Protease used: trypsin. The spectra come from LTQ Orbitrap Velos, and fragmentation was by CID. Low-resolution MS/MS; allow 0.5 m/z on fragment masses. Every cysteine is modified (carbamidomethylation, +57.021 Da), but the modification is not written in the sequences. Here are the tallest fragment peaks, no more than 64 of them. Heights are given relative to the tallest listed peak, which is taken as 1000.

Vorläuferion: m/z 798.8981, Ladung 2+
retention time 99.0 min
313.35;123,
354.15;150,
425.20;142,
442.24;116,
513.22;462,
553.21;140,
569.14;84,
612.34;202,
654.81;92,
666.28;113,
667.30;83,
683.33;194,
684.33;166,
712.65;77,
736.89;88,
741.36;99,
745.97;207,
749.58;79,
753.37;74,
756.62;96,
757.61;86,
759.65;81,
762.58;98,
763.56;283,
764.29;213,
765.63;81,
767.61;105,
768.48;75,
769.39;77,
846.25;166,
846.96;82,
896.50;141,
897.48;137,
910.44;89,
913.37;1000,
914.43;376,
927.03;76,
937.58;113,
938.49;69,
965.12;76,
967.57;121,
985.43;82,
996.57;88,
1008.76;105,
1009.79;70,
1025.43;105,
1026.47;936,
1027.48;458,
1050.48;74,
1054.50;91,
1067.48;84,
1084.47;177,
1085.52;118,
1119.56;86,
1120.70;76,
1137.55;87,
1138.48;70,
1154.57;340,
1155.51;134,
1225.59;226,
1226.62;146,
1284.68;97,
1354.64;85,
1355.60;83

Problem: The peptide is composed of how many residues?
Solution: The peptide has 15 residues.

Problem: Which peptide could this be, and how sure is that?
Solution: ELEAQLDDAVAEASK(+8) (0.99)

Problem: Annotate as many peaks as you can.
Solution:
mz,ion
442.24,y4
513.22,y5
612.34,y6
683.33,y7
913.37,y9
1026.47,y10
1154.57,y11
1225.59,y12
1354.64,y13
684.33,b6
985.43,b9
1084.47,b10
1284.68,b12
354.15,b3-18
553.21,b5-18
1067.48,b10-17
425.20,b4-18 or y4-17
666.28,b6-18 or y7-17
1137.55,b11-18 or y11-17
1027.48,y10 isotope
1085.52,b10 isotope
1226.62,y12 isotope

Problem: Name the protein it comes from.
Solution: Serine/threonine-protein kinase MRCK beta (CDC42BPB, Q9Y5S2), residues 628 to 642.

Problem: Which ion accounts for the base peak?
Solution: The peak at m/z 913.37 comes from y9, that is, the last 9 residues (DDAVAEASK), charge 1+.

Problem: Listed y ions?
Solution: y4, y5, y6, y7, y9, y10, y11, y12 and y13.